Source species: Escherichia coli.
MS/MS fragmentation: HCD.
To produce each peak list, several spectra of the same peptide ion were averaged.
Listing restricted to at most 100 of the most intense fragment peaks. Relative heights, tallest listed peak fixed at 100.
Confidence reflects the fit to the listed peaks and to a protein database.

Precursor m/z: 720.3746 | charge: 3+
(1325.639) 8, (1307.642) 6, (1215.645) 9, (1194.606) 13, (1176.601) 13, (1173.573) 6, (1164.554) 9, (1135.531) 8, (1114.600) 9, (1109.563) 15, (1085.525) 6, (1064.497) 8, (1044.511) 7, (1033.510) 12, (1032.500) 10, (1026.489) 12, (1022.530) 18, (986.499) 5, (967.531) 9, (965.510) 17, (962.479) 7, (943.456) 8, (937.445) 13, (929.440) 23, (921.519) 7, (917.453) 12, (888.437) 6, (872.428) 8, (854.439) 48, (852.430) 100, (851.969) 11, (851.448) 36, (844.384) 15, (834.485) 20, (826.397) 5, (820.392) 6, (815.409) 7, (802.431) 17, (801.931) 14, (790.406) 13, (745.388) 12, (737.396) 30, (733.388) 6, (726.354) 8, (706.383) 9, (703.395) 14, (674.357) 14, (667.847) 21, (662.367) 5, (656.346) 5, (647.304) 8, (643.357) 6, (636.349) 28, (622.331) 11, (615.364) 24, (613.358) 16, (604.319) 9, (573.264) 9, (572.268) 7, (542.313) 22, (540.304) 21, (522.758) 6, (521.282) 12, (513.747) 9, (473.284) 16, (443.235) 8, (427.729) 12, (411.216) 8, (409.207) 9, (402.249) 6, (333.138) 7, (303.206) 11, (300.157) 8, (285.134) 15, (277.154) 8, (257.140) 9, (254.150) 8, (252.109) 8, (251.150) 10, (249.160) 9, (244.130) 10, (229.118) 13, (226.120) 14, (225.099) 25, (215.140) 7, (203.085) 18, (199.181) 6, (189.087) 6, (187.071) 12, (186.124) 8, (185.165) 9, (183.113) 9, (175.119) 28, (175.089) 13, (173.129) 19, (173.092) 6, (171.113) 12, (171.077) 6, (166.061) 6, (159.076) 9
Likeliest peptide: LGHNVTVISESGIN(deam)TYAQVR (confidence 99%)
Mods: deamidation on N14
Elemental formula: C93H151N27O32
Backbone bonds with an ion: 14 of 19
Taxon: Escherichia coli
Order taken from the database: L1-G2, H3-V5, V7-I8, Q18-V19
Interpreted peaks: y1 +R at 175.12 | y3 +QV at 402.25 | y4 +A at 473.28 | y5 +Y at 636.35 | y6 +T at 737.40 | y7 +N(deam) at 852.43 | y8 +I at 965.51 | y9 +G at 1022.53 | y10 +S at 1109.56 | y12 +SE at 1325.64 | b2 +LG at 171.11 | b5 +HNV at 521.28 | b6 +T at 622.33 | b8 +VI at 834.49 | b9 +S at 921.52 | b12 +ESG at 1194.61 | y12-18 at 1307.64 | y18-17^2 at 986.50 | b6-18 at 604.32 | b7-18 at 703.40 | b12-18 at 1176.60